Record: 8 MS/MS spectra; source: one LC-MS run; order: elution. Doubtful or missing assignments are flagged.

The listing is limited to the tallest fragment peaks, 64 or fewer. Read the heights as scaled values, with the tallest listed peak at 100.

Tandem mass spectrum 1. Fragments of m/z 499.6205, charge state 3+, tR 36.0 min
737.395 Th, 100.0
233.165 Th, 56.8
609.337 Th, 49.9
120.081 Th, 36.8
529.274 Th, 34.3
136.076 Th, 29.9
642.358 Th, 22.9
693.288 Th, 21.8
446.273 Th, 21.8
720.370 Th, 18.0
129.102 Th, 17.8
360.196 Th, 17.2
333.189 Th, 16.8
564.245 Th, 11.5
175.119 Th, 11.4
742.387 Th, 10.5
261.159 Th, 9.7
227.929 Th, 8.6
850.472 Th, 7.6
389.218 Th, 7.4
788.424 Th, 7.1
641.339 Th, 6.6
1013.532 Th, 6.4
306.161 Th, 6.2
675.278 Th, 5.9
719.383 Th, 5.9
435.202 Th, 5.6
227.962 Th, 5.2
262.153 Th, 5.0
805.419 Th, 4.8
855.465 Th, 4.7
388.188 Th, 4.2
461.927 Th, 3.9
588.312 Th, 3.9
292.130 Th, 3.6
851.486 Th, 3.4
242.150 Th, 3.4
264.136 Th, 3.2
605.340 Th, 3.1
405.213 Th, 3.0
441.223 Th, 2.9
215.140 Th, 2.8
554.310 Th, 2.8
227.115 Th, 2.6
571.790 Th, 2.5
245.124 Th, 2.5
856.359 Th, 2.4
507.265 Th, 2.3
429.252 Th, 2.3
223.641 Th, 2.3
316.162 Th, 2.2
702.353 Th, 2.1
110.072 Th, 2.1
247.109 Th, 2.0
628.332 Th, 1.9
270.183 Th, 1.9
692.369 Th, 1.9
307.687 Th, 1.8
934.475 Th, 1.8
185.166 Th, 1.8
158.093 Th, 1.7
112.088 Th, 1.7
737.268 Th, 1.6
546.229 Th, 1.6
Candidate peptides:
1. IKIESALTSLHQ[Deamidated]R 90%
Modified residues: deamidation on Q12
Monoisotopic mass: 1495.8358 Da
Matched intensity: 9%
Observed mass: 1495.840 Da
Stretches of unproven order: I1-K2, S5-A6, H11-Q12
Ions assigned:
imm H: 110.072
imm R-NH3: 112.088
y1-NH3: 158.093
y1: 175.119
y3: 441.223
y9²⁺: 507.265
y4: 554.310
y10²⁺: 571.790
y11²⁺: 628.332
y5: 641.339
y6: 742.387
y7: 855.465
y9: 1013.532

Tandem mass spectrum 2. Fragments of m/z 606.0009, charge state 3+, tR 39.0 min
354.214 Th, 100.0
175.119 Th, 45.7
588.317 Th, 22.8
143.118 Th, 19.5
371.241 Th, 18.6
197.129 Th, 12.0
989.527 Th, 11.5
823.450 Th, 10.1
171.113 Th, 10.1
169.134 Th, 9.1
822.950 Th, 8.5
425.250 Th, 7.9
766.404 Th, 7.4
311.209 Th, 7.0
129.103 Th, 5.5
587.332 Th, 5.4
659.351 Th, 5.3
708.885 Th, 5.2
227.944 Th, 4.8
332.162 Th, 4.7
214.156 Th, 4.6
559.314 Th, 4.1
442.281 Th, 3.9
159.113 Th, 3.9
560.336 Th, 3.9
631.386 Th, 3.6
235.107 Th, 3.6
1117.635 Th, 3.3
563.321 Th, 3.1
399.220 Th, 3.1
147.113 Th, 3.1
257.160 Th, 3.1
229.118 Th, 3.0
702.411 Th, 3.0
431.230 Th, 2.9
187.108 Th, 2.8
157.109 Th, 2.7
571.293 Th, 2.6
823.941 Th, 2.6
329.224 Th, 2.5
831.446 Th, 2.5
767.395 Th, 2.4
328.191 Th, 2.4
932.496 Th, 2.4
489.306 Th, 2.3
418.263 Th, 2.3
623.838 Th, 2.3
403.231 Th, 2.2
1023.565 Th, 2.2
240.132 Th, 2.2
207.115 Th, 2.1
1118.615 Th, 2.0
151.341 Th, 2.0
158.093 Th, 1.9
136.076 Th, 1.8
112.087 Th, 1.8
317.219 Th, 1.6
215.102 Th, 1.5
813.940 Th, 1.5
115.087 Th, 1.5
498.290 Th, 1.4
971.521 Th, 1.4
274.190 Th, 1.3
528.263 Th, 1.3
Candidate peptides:
1. AVLDVAEKGTEAAAATGIK at M+1 99%
Modified residues: none
Monoisotopic mass: 1813.9785 Da
Matched intensity: 30%
Observed mass: 1814.981 Da (M+1 peak)
Stretches of unproven order: A1-V2, G17-I18
Ions assigned:
y1-H2O: 129.103
a2: 143.118
y1: 147.113
y3²⁺: 159.113
b2: 171.113
y3: 317.219
b4: 399.220
y4: 418.263
y5: 489.306
b5: 498.290
y12²⁺: 559.314
y6: 560.336
y13²⁺: 623.838
y7: 631.386
y14²⁺: 659.351
y8: 702.411
y15²⁺: 708.885
y16²⁺: 766.404
y17-H2O²⁺: 813.940
y17²⁺: 822.950
y17²⁺+i: 823.450
y9: 831.446
y10: 932.496
y11-H2O: 971.521
y11: 989.527
y12: 1117.635

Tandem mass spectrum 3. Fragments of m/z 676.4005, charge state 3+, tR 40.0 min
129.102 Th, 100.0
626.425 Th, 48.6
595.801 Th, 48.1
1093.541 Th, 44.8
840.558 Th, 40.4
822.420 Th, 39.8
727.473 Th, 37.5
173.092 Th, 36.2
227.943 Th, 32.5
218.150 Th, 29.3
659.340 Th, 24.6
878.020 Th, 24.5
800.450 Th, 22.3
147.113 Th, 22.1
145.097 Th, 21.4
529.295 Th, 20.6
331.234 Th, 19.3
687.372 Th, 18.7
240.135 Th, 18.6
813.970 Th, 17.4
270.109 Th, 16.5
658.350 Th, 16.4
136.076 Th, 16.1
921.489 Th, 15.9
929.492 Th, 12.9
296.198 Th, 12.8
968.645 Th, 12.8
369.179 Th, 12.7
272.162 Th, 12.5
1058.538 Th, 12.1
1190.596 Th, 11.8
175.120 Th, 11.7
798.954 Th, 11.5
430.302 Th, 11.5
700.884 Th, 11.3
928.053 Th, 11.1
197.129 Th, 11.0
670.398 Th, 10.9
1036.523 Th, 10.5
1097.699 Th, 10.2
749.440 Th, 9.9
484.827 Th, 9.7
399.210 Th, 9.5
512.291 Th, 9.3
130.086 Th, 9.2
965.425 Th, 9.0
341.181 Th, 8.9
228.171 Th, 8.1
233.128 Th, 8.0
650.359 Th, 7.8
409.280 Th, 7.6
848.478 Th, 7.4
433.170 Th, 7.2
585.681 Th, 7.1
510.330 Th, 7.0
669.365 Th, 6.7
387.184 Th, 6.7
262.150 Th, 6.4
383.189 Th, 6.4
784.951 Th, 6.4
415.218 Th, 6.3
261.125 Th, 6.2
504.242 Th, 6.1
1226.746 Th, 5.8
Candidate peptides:
1. TAVKESAIEEKLTPVVLAK at M+1 99%
Modified residues: none
Monoisotopic mass: 2025.1722 Da
Matched intensity: 61%
Observed mass: 2026.180 Da (M+1 peak)
Stretches of unproven order: T1-A2, S6-A7, P14-V15
Ions assigned:
y1-H2O: 129.102
y1-NH3: 130.086
a2: 145.097
y1: 147.113
b2: 173.092
int(PV): 197.129
y2: 218.150
int(VK): 228.171
b3: 272.162
int(PVV): 296.198
y3: 331.234
int(PVVL): 409.280
y4: 430.302
y9²⁺: 484.827
b5: 529.295
y16³⁺: 585.681
y6: 626.425
b12²⁺: 650.359
b7-H2O: 669.365
parent-NH3³⁺: 670.398
b7: 687.372
b13²⁺: 700.884
y7: 727.473
y14²⁺: 749.440
b15²⁺: 798.954
b8: 800.450
y15²⁺: 813.970
y8: 840.558
b16²⁺: 848.478
y16²⁺: 878.020
b9: 929.492
y9: 968.645
b10: 1058.538
y10: 1097.699
y11: 1226.746

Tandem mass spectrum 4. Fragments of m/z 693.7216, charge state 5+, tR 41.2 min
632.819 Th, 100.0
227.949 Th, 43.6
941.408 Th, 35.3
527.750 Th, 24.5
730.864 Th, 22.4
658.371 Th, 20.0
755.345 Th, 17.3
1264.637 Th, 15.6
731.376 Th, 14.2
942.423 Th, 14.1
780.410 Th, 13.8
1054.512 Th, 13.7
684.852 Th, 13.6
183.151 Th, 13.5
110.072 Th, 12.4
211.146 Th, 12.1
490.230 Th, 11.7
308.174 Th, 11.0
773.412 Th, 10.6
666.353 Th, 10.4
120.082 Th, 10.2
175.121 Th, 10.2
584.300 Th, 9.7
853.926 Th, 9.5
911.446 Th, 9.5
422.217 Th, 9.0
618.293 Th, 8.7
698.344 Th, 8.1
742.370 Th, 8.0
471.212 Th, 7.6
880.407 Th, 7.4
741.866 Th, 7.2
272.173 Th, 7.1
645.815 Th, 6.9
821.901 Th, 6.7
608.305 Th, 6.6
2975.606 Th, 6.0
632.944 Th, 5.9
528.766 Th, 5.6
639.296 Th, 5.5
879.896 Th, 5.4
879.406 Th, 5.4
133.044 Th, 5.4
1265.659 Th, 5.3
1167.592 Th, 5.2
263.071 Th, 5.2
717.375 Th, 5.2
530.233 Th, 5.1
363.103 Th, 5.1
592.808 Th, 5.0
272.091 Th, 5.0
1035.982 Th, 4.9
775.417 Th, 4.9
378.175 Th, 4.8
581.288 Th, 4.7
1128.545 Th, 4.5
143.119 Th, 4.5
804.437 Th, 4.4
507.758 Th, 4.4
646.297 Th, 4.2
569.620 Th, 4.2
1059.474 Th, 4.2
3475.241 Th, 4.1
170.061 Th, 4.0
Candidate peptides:
1. AVHGKDGKDYIFEVM[Oxidation]DC[Carbamidomethyl]SMPLIGEHQAEDR at M+1 99%
Modified residues: oxidation on M15 and carbamidomethylation on C17
Monoisotopic mass: 3462.5643 Da
Matched intensity: 67%
Observed mass: 3463.572 Da (M+1 peak)
Stretches of unproven order: A1-H3, G4-D6, G7-I11, G23-E24, A27-D29
Ions assigned:
imm H: 110.072
imm F: 120.082
imm C(cam): 133.044
a2: 143.119
y1: 175.121
int(PL-CO): 183.151
int(PL): 211.146
int(M[Oxidation]D): 263.071
b3: 308.174
int(DC[Carbamidomethyl]S): 363.103
y6²⁺: 378.175
y11³⁺: 422.217
y8²⁺: 471.212
y4: 490.230
y9²⁺: 527.750
b15³⁺: 569.620
y10²⁺: 584.300
b11²⁺: 592.808
b6: 608.305
y5: 618.293
y11²⁺: 632.819
b12²⁺: 666.353
y12²⁺: 698.344
b13²⁺: 730.864
y13²⁺: 741.866
y13²⁺+i: 742.370
y6: 755.345
b8-H2O: 775.417
b14²⁺: 780.410
b15²⁺: 853.926
y15²⁺: 879.406
b16²⁺: 911.446
y8: 941.408
b10-NH3: 1054.512
y10: 1167.592
y11: 1264.637

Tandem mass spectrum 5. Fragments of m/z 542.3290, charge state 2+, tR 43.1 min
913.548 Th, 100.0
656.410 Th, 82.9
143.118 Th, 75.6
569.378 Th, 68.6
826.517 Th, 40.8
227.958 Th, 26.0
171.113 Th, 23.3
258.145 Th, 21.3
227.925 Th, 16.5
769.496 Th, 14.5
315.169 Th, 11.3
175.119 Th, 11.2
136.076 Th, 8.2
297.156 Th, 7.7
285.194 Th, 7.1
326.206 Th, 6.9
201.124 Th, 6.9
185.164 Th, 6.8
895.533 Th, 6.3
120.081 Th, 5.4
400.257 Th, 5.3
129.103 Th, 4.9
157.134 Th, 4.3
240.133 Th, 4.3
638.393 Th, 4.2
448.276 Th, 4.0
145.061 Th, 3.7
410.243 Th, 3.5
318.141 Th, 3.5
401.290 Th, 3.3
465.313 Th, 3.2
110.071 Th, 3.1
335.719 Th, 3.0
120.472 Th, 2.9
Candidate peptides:
1. GLSGLSPALLR 99%
Modified residues: none
Monoisotopic mass: 1082.6448 Da
Matched intensity: 83%
Observed mass: 1082.643 Da
Cleavage: one end was not made by the enzyme
Stretches of unproven order: G1-L2, P7-A8
Ions assigned:
a2: 143.118
int(SG): 145.061
b2: 171.113
y1: 175.119
int(LS): 201.124
b3-H2O: 240.133
b3: 258.145
y5²⁺: 285.194
b4-H2O: 297.156
b4: 315.169
y3: 401.290
b5-H2O: 410.243
y9-H2O²⁺: 448.276
y5: 569.378
y6: 656.410
y7: 769.496
y8: 826.517
y9-H2O: 895.533
y9: 913.548

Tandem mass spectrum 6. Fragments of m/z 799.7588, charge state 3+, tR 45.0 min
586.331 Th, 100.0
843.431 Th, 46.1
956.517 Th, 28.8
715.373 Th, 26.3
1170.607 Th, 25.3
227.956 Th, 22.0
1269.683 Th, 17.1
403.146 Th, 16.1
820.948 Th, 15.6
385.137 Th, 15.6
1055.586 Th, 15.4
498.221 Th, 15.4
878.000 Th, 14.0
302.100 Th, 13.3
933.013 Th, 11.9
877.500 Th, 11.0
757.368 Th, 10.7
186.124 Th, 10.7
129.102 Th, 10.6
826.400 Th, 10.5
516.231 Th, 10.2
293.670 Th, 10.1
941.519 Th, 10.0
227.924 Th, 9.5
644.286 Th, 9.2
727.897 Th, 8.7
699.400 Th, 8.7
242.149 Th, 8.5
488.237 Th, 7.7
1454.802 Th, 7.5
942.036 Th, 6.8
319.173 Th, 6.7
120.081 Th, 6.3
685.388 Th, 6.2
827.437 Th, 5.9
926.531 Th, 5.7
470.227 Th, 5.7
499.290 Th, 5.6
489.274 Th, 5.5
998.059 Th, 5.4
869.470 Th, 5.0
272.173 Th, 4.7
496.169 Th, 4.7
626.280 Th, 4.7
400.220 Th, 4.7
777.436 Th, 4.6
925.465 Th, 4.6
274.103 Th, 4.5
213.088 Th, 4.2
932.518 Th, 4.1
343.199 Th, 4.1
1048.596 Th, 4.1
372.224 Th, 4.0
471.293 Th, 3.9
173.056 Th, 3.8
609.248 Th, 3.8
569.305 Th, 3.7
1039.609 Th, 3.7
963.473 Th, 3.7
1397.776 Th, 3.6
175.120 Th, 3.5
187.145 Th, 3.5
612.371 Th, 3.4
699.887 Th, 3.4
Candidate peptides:
1. N[Deamidated]GETLQISVGKVDVIQEPGLSGR 99%
Modified residues: deamidation on N1
Monoisotopic mass: 2396.2547 Da
Matched intensity: 81%
Observed mass: 2396.255 Da
Stretches of unproven order: N1-G2, G19-L20, S21-G22
Ions assigned:
b2: 173.056
y1: 175.120
int(GK): 186.124
int(LQ): 242.149
a3: 274.103
y6²⁺: 293.670
b3: 302.100
y3: 319.173
int(TLQ): 343.199
int(SVGK): 372.224
b4-H2O: 385.137
int(GKVD): 400.220
b4: 403.146
a5: 488.237
y5: 489.274
b5-H2O: 498.221
b5: 516.231
y6-NH3: 569.305
y6: 586.331
b6-H2O: 626.280
b6: 644.286
y13²⁺: 699.400
y7: 715.373
y14²⁺: 727.897
b7: 757.368
y15²⁺: 777.436
y16²⁺: 820.948
b8-H2O: 826.400
y8: 843.431
y17²⁺: 877.500
y17²⁺+i: 878.000
b9-H2O: 925.465
y18-H2O²⁺: 932.518
y18-NH3²⁺: 933.013
y18²⁺: 941.519
y9: 956.517
y19²⁺: 998.059
y20²⁺: 1048.596
y10: 1055.586
y11: 1170.607
y12: 1269.683
y13: 1397.776
y14: 1454.802

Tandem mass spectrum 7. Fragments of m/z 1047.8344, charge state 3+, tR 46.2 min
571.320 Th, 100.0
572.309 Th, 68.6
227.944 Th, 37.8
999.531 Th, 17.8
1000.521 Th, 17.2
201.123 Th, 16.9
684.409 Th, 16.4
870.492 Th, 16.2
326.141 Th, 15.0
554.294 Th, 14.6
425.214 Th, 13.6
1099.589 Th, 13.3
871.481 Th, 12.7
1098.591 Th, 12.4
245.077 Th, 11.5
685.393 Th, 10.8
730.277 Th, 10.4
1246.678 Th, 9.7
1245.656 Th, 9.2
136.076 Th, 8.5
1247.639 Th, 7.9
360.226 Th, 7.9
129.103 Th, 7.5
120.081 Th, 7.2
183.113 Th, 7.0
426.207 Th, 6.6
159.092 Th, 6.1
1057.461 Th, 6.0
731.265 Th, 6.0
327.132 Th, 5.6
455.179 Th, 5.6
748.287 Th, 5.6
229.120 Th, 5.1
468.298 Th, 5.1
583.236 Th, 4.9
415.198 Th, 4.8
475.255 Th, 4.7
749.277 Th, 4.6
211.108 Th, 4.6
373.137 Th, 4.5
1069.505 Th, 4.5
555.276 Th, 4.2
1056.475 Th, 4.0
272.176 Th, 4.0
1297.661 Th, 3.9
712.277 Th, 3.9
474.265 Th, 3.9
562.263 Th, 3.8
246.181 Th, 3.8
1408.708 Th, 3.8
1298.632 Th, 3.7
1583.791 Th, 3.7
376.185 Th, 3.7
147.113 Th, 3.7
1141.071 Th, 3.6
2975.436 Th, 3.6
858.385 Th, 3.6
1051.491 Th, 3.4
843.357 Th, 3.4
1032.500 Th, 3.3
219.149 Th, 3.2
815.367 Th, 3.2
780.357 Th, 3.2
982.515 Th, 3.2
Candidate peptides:
1. EVDEQM[Oxidation]LNVQNKN[Deamidated]SSYFVEWIPNNVK 35%
2. EVDEQM[Oxidation]LNVQN[Deamidated]KNSSYFVEWIPNNVK 35%
3. EVDEQM[Oxidation]LNVQ[Deamidated]NKNSSYFVEWIPNNVK 20%
4. EVDEQM[Oxidation]LN[Deamidated]VQNKNSSYFVEWIPNNVK 5%
These differ only in where the modification sits.
Observed mass: 3140.481 Da
Ions assigned, assuming the first:
imm F: 120.081
y1-H2O: 129.103
imm Y: 136.076
y1: 147.113
imm W: 159.092
a2: 201.123
b2-H2O: 211.108
b2: 229.120
int(DE): 245.077
y2: 246.181
b3-H2O: 326.141
y3: 360.226
int(DEQ): 373.137
int(VEW): 415.198
int(PNNV): 425.214
b4-H2O: 455.179
y4: 474.265
y5-NH3: 554.294
y5: 571.320
b5-H2O: 583.236
y6: 684.409
b6-H2O: 730.277
b6-NH3: 731.265
b6: 748.287
b13²⁺: 780.357
b14-NH3²⁺: 815.367
b7-H2O: 843.357
b15-H2O²⁺: 858.385
y7: 870.492
y8-NH3: 982.515
y8: 999.531
b9-H2O: 1056.475
b9-NH3: 1057.461
y9: 1098.591
y9+i: 1099.589
y19²⁺: 1141.071
y10: 1245.656
y11: 1408.708

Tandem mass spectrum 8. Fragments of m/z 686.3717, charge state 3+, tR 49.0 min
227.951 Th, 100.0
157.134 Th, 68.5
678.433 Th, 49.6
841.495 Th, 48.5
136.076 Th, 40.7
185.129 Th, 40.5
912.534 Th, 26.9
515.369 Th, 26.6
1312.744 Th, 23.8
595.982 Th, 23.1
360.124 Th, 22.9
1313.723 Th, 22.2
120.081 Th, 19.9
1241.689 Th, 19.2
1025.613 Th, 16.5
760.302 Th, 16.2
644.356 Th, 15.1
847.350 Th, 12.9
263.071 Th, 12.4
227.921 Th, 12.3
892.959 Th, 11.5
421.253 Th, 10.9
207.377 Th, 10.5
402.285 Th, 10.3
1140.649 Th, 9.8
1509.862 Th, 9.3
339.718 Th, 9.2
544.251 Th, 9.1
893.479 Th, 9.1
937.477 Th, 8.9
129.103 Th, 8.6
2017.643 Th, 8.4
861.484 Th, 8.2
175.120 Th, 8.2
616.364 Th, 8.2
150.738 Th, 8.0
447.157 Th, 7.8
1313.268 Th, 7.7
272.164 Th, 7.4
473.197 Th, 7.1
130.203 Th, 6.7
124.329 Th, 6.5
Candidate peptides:
1. ALSPDM[Oxidation]LATDLAYYLVRK at M+1 85%
Modified residues: oxidation on M6
Monoisotopic mass: 2055.0711 Da
Matched intensity: 58%
Observed mass: 2056.093 Da (M+1 peak)
Stretches of unproven order: A1-L2, P4-L7, V16-K18
Ions assigned:
y1-H2O: 129.103
imm Y: 136.076
a2: 157.134
b2: 185.129
int(DM[Oxidation]): 263.071
b3: 272.164
y5²⁺: 339.718
int(PDM[Oxidation]): 360.124
y3: 402.285
y6²⁺: 421.253
int(SPDM[Oxidation]): 447.157
y4: 515.369
y5: 678.433
y6: 841.495
y15²⁺: 892.959
y7: 912.534
y8: 1025.613
y9: 1140.649
y10: 1241.689
y11: 1312.744

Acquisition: Species listed for the study: Mus musculus and Heterocephalus glaber. Sample details: extract: in-gel tryptic digest. The digest was prepared with trypsin. Data were collected with HCD fragmentation on Orbitrap Exploris 480.